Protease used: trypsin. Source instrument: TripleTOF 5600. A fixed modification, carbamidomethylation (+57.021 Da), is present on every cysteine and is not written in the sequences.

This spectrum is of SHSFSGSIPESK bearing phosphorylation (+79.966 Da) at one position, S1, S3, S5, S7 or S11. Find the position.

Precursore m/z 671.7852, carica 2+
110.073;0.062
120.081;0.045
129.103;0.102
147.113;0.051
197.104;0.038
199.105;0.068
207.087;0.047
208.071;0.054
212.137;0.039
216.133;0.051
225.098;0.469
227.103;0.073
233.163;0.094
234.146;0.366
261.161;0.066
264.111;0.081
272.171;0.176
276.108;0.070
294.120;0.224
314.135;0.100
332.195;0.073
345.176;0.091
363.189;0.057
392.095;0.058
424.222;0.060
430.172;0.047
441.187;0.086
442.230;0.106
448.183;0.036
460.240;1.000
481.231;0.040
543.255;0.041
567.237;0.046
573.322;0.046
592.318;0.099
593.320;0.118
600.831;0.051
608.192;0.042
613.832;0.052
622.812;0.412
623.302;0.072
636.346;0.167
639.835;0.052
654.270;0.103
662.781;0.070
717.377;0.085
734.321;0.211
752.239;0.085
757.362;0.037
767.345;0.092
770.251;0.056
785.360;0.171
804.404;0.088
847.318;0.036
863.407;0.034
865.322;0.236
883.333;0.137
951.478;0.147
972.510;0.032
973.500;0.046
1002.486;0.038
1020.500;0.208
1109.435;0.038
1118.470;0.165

The site is S3, and the peptide is written SHS[Phospho]FSGSIPESK. b_2+ at 225.098 and y_10+ at 1118.470 can be explained by S3 but not by S1. Take b_3+ at 392.095, y_8+ at 804.404 and y_9+ at 951.478: this evidence fits S3 and not S5. Localization to S3 is in line with y_7+ at 717.377, y_8+ at 804.404 and y_9+ at 951.478; localization to S7 is not.

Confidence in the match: 0.99
Fragment annotation:
- imm(H), 110.073
- imm(F), 120.081
- y_1-H2O+, 129.103
- y_1+, 147.113
- a_2+, 197.104
- b_2-H2O+, 207.087
- y_2-H2O+, 216.133
- b_2+, 225.098
- internal PE, 227.103
- y_2+, 234.146
- b_3-H3PO4+, 294.120
- internal PES, 314.135
- y_3-H2O+, 345.176
- y_3+, 363.189
- b_3+, 392.095
- b_4-H3PO4+, 441.187
- y_4-H2O+, 442.230
- y_4+, 460.240
- y_5+, 573.322
- b_5-H2O+, 608.192
- parent-H2O++, 662.781
- y_7+, 717.377
- b_7-H2O+, 752.239
- b_7+, 770.251
- b_8-H3PO4+, 785.360
- y_8+, 804.404
- b_8-H2O+, 865.322
- b_8+, 883.333
- y_9+, 951.478
- y_10-H3PO4+, 1020.500
- b_10+, 1109.435
- y_10+, 1118.470